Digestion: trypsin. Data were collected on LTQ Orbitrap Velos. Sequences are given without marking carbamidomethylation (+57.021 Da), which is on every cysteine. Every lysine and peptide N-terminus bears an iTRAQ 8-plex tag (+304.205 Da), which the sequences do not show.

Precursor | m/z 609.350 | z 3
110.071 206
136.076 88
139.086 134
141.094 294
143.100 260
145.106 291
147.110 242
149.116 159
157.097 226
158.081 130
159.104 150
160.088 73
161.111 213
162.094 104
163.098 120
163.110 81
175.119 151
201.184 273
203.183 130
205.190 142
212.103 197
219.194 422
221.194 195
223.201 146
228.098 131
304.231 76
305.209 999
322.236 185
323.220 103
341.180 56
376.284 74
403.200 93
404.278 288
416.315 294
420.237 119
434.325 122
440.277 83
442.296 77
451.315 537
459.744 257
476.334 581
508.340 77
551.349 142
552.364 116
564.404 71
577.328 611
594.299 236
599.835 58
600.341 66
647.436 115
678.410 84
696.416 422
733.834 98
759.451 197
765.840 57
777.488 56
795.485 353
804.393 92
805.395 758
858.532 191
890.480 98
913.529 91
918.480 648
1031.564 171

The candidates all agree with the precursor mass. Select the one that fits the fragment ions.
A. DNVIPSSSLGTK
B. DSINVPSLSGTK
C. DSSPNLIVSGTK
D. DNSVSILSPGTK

The answer is C.

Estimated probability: 99%
Peak identities: {"451.315": "y1+", "552.364": "y2+", "696.416": "y4+", "795.485": "y5+", "420.237": "b1+", "594.299": "b3+", "805.395": "b5+", "918.480": "b6+", "1031.564": "b7+", "678.410": "y4-H2O+", "890.480": "a6+", "913.529": "precursor++", "305.209": "cleaved tag"}